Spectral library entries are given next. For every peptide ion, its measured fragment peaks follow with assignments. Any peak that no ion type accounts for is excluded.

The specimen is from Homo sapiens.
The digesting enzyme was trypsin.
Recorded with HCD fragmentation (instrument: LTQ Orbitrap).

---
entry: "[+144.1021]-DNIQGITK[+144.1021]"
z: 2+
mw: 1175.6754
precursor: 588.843
mz: [917.554,803.510,785.427,757.430,690.427,673.400,672.416,672.344,615.322,580.334,579.840,562.368,505.346,487.263,459.269,392.263,374.252,374.179,357.153,346.185,291.215,260.137,145.108]
height: [5,9,8,4,32,45,17,21,31,16,8,83,16,45,81,100,7,42,15,7,63,22,11]
ion: ["y7","y6","b6","a6","y5","y5-17","y5-18","b5","b4","precursor-17^2","precursor-18^2","y4","y3","b3","a3","y2","y2-18","b2","b2-17","a2","y1","b1","cleaved tag"]
Estimated probability: 99%

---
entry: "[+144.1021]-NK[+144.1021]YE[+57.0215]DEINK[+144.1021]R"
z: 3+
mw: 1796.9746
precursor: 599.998
mz: [1124.545,995.505,803.487,770.420,737.361,694.413,674.442,666.418,634.325,629.373,619.321,594.326,593.994,562.773,561.359,544.331,531.345,498.256,459.760,447.316,440.741,402.246,393.241,387.248,347.709,337.725,266.178,259.152,175.119,158.092,136.076,112.087]
height: [3,17,10,7,4,6,9,3,4,5,3,28,7,5,13,4,7,57,4,6,15,100,51,7,7,35,3,4,12,6,3,4]
ion: ["b6","b5","y5","y9^2","int(K[+144.1021]YE[+57.0215]D)","b3","y4","a3","y8^2","int(EINK[+144.1021])","b7^2","precursor-17^3","precursor-18^3","b6^2","y3","y3-17","b2","b5^2","y6^2","y2","b4^2","y5^2","y5-18^2","int(NK[+144.1021])","b3^2","y4^2","b2^2","b1","y1","y1-17","Imm-Y","Imm-R-17"]
Estimated probability: 90%

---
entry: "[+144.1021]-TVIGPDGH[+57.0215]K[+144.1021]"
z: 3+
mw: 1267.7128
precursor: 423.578
mz: [811.420,754.398,727.412,657.345,542.318,515.332,485.296,467.286,462.756,458.311,430.315,417.576,406.213,397.208,377.702,368.697,345.226,329.176,317.231,291.215,274.189,273.205,271.662,252.110,246.157,243.152,224.115,218.162,213.087,155.082,145.109,127.087]
height: [9,6,4,16,27,14,22,6,8,10,11,4,31,10,11,10,12,5,5,100,4,4,21,20,21,16,10,25,5,4,33,5]
ion: ["y6","y5","b6","y4","y3","b4","y2","y2-18","y7^2","b3","a3","precursor-18^3","y6^2","y6-18^2","y5^2","y5-18^2","b2","y4^2","a2","y1","y1-17","y1-18","y3^2","int(GH[+57.0215])","b1","y2^2","int(GH[+57.0215]-28)","a1","int(PD)","int(GP)","cleaved tag","int(GP-28)"]
Estimated probability: 90%